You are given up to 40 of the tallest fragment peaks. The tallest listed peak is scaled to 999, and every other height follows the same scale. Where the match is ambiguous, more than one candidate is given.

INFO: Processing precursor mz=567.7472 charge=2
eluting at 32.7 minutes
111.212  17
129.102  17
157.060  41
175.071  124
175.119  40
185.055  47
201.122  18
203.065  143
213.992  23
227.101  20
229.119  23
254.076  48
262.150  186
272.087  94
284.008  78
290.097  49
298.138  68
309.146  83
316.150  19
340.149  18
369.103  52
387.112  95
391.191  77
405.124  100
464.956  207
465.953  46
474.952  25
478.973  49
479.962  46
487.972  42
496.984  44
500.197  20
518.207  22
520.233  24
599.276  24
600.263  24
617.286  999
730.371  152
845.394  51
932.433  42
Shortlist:
* DSSDLPEESR (firm)
Modifications: none
Chemical formula: C44H71N13O22
Theoretical neutral mass: 1133.4837 Da
Share of listed intensity explained: 77%
Protein: Intraflagellar transport protein 140 homolog (IFT140, Q96RY7)
Location: 1179-1188
Taxon: Homo sapiens
Neutral mass: 1133.480 Da
Order not shown by the fragments: D1-S2
Assignments: 175.07 a(2), 175.12 y(1), 185.06 b(2)-H2O, 201.12 int DL-CO, 203.07 b(2), 227.10 int PE, 229.12 int DL, 262.15 y(2), 272.09 b(3)-H2O, 290.10 b(3), 298.14 int SDL-H2O, 309.15 y(5)++, 316.15 int SDL, 387.11 b(4)-H2O, 391.19 y(3), 405.12 b(4), 500.20 b(5)-H2O, 518.21 b(5), 520.23 y(4), 599.28 y(5)-H2O, 600.26 y(5)-NH3, 617.29 y(5), 730.37 y(6), 845.39 y(7), 932.43 y(8)

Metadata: This sample is of Homo sapiens origin. Enzymatic digestion was performed using trypsin. The data were collected using HCD fragmentation.